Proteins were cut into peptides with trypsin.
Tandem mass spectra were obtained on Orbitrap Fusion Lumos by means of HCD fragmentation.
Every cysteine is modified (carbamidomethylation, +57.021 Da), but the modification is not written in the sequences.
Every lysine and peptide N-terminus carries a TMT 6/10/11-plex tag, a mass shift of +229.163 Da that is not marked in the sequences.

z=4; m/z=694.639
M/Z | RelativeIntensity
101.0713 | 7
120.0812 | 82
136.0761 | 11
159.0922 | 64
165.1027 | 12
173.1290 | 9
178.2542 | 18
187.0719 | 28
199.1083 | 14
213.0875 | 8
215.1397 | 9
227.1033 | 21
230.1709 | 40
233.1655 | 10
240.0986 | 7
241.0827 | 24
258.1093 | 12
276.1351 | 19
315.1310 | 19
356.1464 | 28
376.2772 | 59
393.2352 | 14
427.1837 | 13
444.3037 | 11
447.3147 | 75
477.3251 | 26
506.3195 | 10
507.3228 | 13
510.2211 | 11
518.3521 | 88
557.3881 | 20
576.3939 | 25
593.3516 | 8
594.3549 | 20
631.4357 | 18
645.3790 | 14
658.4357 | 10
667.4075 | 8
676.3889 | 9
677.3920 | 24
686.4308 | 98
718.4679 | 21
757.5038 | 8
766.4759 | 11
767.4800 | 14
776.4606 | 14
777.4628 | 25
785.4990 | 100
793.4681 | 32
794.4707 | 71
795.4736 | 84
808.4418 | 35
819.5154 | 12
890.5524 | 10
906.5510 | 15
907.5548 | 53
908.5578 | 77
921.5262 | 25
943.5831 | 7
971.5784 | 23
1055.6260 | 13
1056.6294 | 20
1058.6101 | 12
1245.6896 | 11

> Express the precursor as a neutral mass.
In daltons, 2774.527, from (m/z − 1.00728) × 4.

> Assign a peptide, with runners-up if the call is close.
LTLEVWSNGSITPEEATSLAAK
Match confidence: very high

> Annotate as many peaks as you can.
159.0922 = imm. W, 230.1709 = whole tag, 356.1464 = int PEE, 376.2772 = y1, 427.1837 = int PEEA, 444.3037 = b2, 447.3147 = y2, 518.3521 = y3, 557.3881 = b3, 631.4357 = y4, 658.4357 = a4, 686.4308 = b4, 718.4679 = y5, 757.5038 = a5, 785.4990 = b5, 819.5154 = y6, 890.5524 = y7, 943.5831 = a6, 971.5784 = b6, 1058.6101 = b7, 1245.6896 = y10

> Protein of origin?
DNA-directed RNA polymerase subunit alpha (rpoA, B8G1Z4), residues 194 to 215.